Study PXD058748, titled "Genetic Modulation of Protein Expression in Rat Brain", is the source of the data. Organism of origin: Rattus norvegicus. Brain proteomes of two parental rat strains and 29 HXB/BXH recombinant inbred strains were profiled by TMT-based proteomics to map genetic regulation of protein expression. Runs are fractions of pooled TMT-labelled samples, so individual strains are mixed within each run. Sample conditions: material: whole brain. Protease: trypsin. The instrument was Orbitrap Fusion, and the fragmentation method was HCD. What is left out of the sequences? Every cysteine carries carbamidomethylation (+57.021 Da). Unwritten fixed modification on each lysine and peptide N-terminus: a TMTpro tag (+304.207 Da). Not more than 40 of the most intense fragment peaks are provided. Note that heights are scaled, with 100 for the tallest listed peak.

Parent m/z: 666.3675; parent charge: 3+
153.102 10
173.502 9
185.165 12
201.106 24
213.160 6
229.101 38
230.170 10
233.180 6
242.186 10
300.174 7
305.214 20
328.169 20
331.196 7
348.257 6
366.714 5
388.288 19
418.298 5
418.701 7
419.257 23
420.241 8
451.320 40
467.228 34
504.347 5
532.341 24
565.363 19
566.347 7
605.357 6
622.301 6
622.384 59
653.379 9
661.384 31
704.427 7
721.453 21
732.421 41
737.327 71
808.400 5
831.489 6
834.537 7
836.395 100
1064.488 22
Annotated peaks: 185.165: internal VL-CO, 201.106: internal PM-CO, 213.160: internal VL, 229.101: internal PM, 305.214: intact tag, 328.169: internal VPM, 420.241: b1, 451.320: y1, 565.363: y2, 605.357: y3-NH3, 622.301: b3, 622.384: y3, 704.427: y4-NH3, 721.453: y4, 737.327: b4, 808.400: a5, 834.537: y5, 836.395: b5, 1064.488: b7
Hits:
1. DSDDVPMVLVGNK | 0.99
Modified residues: only the fixed ones; Elemental formula: C74[13C]14H147N17[15N]4O28S; Calculated mass: 1996.0796 Da; Intensity explained: 64%; Bonds covered: 10 of 12; Neutral mass: 1996.081 Da; Order not fixed by the main ion series: S2-D3, P6-M7